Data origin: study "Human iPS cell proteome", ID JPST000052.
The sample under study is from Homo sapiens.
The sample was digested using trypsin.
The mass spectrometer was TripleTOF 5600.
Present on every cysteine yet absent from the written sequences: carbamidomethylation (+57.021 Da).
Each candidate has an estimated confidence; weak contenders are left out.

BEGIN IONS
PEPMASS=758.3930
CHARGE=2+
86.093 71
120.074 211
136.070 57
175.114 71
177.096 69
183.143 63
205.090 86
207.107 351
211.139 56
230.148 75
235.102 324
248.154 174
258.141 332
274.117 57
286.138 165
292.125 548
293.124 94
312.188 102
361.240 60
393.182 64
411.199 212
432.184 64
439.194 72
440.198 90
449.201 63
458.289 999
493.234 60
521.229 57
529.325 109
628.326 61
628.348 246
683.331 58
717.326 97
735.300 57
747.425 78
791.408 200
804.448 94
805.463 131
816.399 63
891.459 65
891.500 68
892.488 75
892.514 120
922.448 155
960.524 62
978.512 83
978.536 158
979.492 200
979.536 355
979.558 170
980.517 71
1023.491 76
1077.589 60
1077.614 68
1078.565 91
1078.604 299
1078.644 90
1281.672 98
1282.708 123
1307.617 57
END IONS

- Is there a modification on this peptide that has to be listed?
  No modification to report.

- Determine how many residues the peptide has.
  15 amino acid residues.

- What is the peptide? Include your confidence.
  SFGFVSSGAFAPLTK (99%)

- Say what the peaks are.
  y2 248.154, y3 361.240, y4 458.289, y5 529.325, y7 747.425, y8 804.448, y9 891.500, y10 978.536, y11 1077.589, y13 1281.672, b2 235.102, b3 292.125, b4 439.194, y2-H2O 230.148, y10-H2O 960.524, b3-H2O 274.117, a2 207.107, a4 411.199, internal PLT 312.188, imm L/I 86.093